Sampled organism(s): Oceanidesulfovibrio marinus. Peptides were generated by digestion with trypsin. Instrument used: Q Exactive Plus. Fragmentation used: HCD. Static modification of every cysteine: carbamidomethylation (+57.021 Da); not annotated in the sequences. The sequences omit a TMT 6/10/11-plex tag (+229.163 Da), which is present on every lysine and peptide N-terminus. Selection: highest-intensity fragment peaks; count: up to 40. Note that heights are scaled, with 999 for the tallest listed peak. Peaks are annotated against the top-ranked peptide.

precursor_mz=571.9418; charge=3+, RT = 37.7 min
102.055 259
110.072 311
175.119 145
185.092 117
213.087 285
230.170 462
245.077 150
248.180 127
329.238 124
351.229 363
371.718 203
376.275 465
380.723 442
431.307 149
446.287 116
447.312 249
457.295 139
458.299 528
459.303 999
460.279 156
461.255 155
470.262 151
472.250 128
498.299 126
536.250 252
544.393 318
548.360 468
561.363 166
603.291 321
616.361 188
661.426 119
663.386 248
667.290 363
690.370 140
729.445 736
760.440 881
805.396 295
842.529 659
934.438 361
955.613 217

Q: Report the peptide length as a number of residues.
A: Residue count: 12.

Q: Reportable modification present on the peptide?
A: Yes, this peptide has oxidation on M10.

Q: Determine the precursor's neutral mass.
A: (m/z − 1.00728) × 3 = 1712.804 Da.

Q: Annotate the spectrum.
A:
y1 +R 175.119
y4 +DM(+15.99)V 536.250
y5 +M 667.290
b1 +V 329.238
b2 +M 460.279
b4 +TE 690.370
b5 +D 805.396
b6 +E 934.438
y4-CH4SO 472.250
y5-CH4SO 603.291
immonium E 102.055
cleaved tag 230.170

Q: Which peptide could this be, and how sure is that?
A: VMTEDEIMDM(+15.99)VR (very likely, 95%)

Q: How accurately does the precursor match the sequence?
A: The calculated m/z comes out at 571.9401, for an error of +2.9 ppm.

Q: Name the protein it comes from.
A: Transcriptional regulator (DQK91_08615, A0A6P1ZHX4), residues 20 to 31.

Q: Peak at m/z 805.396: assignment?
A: mz=805.396; ion=b5; description=the first 5 residues (VMTED), charge 1+

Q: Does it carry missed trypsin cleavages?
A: Zero.